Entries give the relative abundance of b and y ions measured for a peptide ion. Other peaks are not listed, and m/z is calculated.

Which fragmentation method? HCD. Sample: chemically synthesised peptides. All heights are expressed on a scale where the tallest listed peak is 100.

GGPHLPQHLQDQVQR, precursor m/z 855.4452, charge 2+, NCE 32
175.119 / 12 y1
303.178 / 2 y2
349.162 / 25 b4
462.246 / 48 b5
530.305 / 14 y4
624.826 / 3 y10²⁺
654.826 / 4 b12²⁺
681.368 / 6 y11²⁺
687.357 / 3 b7
773.390 / 5 y6
798.424 / 6 y13²⁺
824.416 / 3 b8
886.474 / 5 y7
1023.533 / 7 y8
1151.592 / 3 y9
1180.586 / 4 b11
1248.644 / 100 y10
1308.644 / 2 b12
1361.728 / 10 y11
1498.787 / 3 y12

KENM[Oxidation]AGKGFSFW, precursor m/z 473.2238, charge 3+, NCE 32
205.097 / 100 y1
258.145 / 4 b2
260.115 / 1 b4²⁺
352.166 / 7 y2
372.188 / 8 b3
416.703 / 5 b8²⁺
490.237 / 8 b9²⁺
519.223 / 6 b4
533.753 / 8 b10²⁺
590.260 / 10 b5
607.287 / 6 b11²⁺
647.282 / 17 b6
775.377 / 8 b7
828.404 / 1 y7
832.398 / 4 b8
979.467 / 2 b9

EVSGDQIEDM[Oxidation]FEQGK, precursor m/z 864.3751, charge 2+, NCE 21
147.113 / 5 y1
204.134 / 36 y2
229.118 / 13 b2
316.150 / 7 b3
332.193 / 28 y3
373.172 / 1 b4
461.235 / 16 y4
488.199 / 9 b5
556.750 / 1 y9²⁺
608.304 / 15 y5
616.257 / 14 b6
620.779 / 4 y10²⁺
678.293 / 3 y11²⁺
706.804 / 10 y12²⁺
729.341 / 25 b7
750.320 / 100 y13²⁺
755.339 / 12 y6
799.854 / 4 y14²⁺
858.384 / 12 b8
870.366 / 39 y7
973.411 / 5 b9
999.409 / 87 y8
1112.493 / 36 y9
1120.446 / 4 b10
1240.551 / 12 y10
1267.515 / 4 b11
1355.578 / 6 y11
1396.557 / 8 b12
1412.600 / 11 y12
1499.632 / 14 y13
1524.616 / 9 b13
1581.637 / 2 b14

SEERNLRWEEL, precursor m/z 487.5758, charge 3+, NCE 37
132.102 / 78 y1
217.082 / 26 b2
443.230 / 64 b7²⁺
502.226 / 6 b4
536.270 / 19 b8²⁺
600.791 / 100 b9²⁺
616.269 / 8 b5
622.823 / 15 y9²⁺
665.313 / 52 b10²⁺

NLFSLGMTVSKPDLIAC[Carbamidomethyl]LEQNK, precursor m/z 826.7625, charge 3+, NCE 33
147.113 / 16 y1
228.134 / 56 b2
261.156 / 35 y2
375.203 / 35 b3
462.235 / 11 b4
518.257 / 13 y4
631.341 / 15 y5
650.832 / 7 y11²⁺
758.395 / 11 y13²⁺
791.372 / 24 y6
858.453 / 9 y15²⁺
862.409 / 49 y7
923.974 / 11 y16²⁺
924.473 / 8 b17²⁺
952.484 / 38 y17²⁺
975.493 / 17 y8
1009.026 / 17 y18²⁺
1052.542 / 36 y19²⁺
1088.577 / 13 y9
1126.077 / 36 y20²⁺
1203.604 / 8 y10
1300.657 / 100 y11
1428.752 / 11 y12
1515.784 / 21 y13
1715.900 / 7 y15

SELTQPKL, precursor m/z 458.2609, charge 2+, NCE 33
132.102 / 4 y1
217.082 / 65 b2
260.197 / 11 y2
293.682 / 2 y5²⁺
330.166 / 5 b3
357.250 / 100 y3
431.214 / 2 b4
485.308 / 5 y4
586.356 / 25 y5
699.440 / 44 y6
828.483 / 3 y7

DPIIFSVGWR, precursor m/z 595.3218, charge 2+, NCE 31
175.119 / 6 y1
213.087 / 24 b2
326.171 / 52 b3
361.198 / 2 y2
376.198 / 1 y6²⁺
418.220 / 9 y3
439.255 / 12 b4
517.288 / 6 y4
537.808 / 3 y9²⁺
586.324 / 3 b5
604.320 / 28 y5
673.356 / 1 b6
751.389 / 100 y6
864.473 / 70 y7
977.557 / 17 y8

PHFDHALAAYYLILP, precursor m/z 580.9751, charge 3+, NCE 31
116.071 / 78 y1
229.155 / 27 y2
235.119 / 2 b2
353.159 / 2 b6²⁺
409.701 / 2 b7²⁺
445.219 / 11 b8²⁺
480.738 / 56 b9²⁺
562.270 / 100 b10²⁺
634.273 / 2 b5
643.801 / 82 b11²⁺
700.343 / 21 b12²⁺
705.310 / 4 b6
756.885 / 2 b13²⁺
818.394 / 5 b7
889.432 / 6 b8
960.469 / 18 b9
1123.532 / 28 b10
1286.595 / 20 b11
1399.679 / 9 b12

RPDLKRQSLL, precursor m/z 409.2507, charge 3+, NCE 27
132.102 / 64 y1
245.186 / 4 y2
254.161 / 5 b2
369.188 / 100 b3
372.740 / 6 y6²⁺
383.738 / 5 b6²⁺
429.282 / 70 y7²⁺
447.767 / 7 b7²⁺
482.272 / 22 b4
491.283 / 31 b8²⁺
535.322 / 4 y9²⁺
547.825 / 84 b9²⁺
744.473 / 3 y6

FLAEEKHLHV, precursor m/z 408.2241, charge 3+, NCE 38
118.086 / 7 y1
253.148 / 3 y4²⁺
255.145 / 100 y2
261.160 / 8 b2
317.195 / 2 y5²⁺
368.229 / 20 y3
381.716 / 2 y6²⁺
428.222 / 2 b7²⁺
446.238 / 2 y7²⁺
481.756 / 5 y8²⁺
505.288 / 20 y4
553.293 / 1 b9²⁺
633.383 / 10 y5
762.426 / 7 y6
855.436 / 1 b7
891.468 / 3 y7
962.505 / 3 y8

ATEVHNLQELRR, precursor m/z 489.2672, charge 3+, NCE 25
173.092 / 15 b2
175.119 / 3 y1
222.656 / 5 y3²⁺
287.177 / 1 y4²⁺
302.135 / 9 b3
351.206 / 1 y5²⁺
383.198 / 1 b7²⁺
401.203 / 2 b4
407.748 / 2 y6²⁺
444.304 / 1 y3
447.227 / 1 b8²⁺
464.770 / 13 y7²⁺
533.299 / 63 y8²⁺
538.262 / 2 b5
573.347 / 1 y4
582.833 / 46 y9²⁺
646.341 / 2 b11²⁺
647.355 / 100 y10²⁺
697.879 / 17 y11²⁺
765.389 / 1 b7
893.448 / 1 b8
1022.490 / 1 b9

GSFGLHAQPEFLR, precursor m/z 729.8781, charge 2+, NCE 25
175.119 / 38 y1
288.203 / 15 y2
349.151 / 20 b4
462.235 / 18 b5
499.264 / 77 y8²⁺
584.317 / 39 y10²⁺
599.294 / 47 b6
657.851 / 19 y11²⁺
661.367 / 100 y5
670.331 / 44 b7
789.425 / 49 y6
798.389 / 72 b8
860.462 / 89 y7
997.521 / 70 y8
1284.637 / 24 b12

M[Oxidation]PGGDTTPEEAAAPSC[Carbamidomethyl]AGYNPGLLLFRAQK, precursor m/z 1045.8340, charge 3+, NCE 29
147.113 / 11 y1
245.095 / 29 b2
275.171 / 10 y2
302.117 / 10 b3
346.208 / 10 y3
474.165 / 22 b5
502.310 / 12 y4
571.856 / 40 y10²⁺
575.213 / 8 b6
628.877 / 22 y11²⁺
649.378 / 25 y5
676.261 / 49 b7
738.920 / 11 y13²⁺
762.462 / 23 y6
875.546 / 22 y7
902.356 / 11 b9
946.496 / 100 y17²⁺
982.015 / 40 y18²⁺
1142.704 / 94 y10
1230.621 / 76 y23²⁺
1244.510 / 56 b13
1256.747 / 28 y11
1476.832 / 24 y13
1495.195 / 20 b29²⁺
1547.869 / 13 y14
1891.985 / 14 y17